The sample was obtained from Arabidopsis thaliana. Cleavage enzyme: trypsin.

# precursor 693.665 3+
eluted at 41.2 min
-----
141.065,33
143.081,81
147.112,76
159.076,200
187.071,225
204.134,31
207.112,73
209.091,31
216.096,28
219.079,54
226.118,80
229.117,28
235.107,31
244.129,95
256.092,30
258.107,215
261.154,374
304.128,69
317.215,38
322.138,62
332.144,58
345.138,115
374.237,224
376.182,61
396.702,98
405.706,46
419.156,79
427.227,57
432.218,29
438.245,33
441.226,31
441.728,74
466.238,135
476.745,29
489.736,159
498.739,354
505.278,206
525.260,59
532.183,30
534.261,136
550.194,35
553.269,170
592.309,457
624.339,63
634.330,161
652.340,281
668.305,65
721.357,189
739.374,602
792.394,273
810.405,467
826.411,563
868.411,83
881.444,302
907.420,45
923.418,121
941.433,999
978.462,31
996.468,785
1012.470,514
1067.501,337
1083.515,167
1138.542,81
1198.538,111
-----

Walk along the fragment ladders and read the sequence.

The precursor at m/z 693.665 with charge 3+ has a neutral mass of 2077.973 Da.

y ions, from the C-terminus, starting at water plus a proton (19.018):
y1 147.112: +128.094 = K
y2 261.154: +114.042 = N
y3 374.237: +113.083 = L/I
y4 505.278: +131.041 = M
y5 592.309: +87.031 = S
y7 826.411: +234.102 = a gap that could be A + Y, or F + S, or H + P
y8 941.433: +115.022 = D
y9 1012.470: +71.037 = A
y10 1083.515: +71.045 = A
y11 1198.538: +115.023 = D
From the last y ion to the whole peptide (MH+): 880.44 = a gap (residues unknown)

Here is the b series, read from the N-terminus and starting from a proton (1.007):
b? 216.096: +215.089 = a gap that could be N + T, or Q + S
b? 466.238: +250.142 = a gap that could be H + L/I
b? 553.269: +87.031 = S
b? 652.340: +99.071 = V
b? 739.374: +87.034 = S
b? 810.405: +71.031 = A
b? 881.444: +71.039 = A
b? 996.468: +115.024 = D
b? 1067.501: +71.033 = A
b? 1138.542: +71.041 = A

Result: (215.089 Da)(250.142 Da)SVSAADAAD(234.102 Da)SMLNK, incomplete where a mass is shown. L stands for leucine or isoleucine, which have the same mass.

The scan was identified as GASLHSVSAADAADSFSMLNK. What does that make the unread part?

215.089 Da is GAS, whose residues add up to 215.091.
250.142 Da is LH, whose residues add up to 250.143.
234.102 Da is SF, whose residues add up to 234.100.
The whole peptide comes to 2077.974 Da, against 2077.973 measured.

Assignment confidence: very high
Assignments:
m/z 147.112: y1
m/z 261.154: y2
m/z 374.237: y3
m/z 505.278: y4
m/z 592.309: y5
m/z 826.411: y7
m/z 941.433: y8
m/z 1012.470: y9
m/z 1083.515: y10
m/z 1198.538: y11
m/z 216.096: b3
m/z 466.238: b5
m/z 553.269: b6
m/z 652.340: b7
m/z 739.374: b8
m/z 810.405: b9
m/z 405.706: b9²⁺
m/z 881.444: b10
m/z 441.226: b10²⁺
m/z 996.468: b11
m/z 498.739: b11²⁺
m/z 1067.501: b12
m/z 534.261: b12²⁺
m/z 1138.542: b13
m/z 244.129: y2-NH3
m/z 923.418: y8-H2O
m/z 634.330: b7-H2O
m/z 721.357: b8-H2O
m/z 792.394: b9-H2O
m/z 396.702: b9-H2O²⁺
m/z 432.218: b10-H2O²⁺
m/z 978.462: b11-H2O
m/z 489.736: b11-H2O²⁺
m/z 438.245: a5
m/z 624.339: a7
m/z 141.065: internal-AS-H2O
m/z 143.081: internal-AA
m/z 159.076: internal-AS
m/z 187.071: internal-AD
m/z 207.112: internal-SF-CO
m/z 219.079: internal-SM
m/z 235.107: internal-SF
m/z 258.107: internal-AAD
m/z 304.128: internal-SFS-H2O
m/z 322.138: internal-SFS
m/z 345.138: internal-SAAD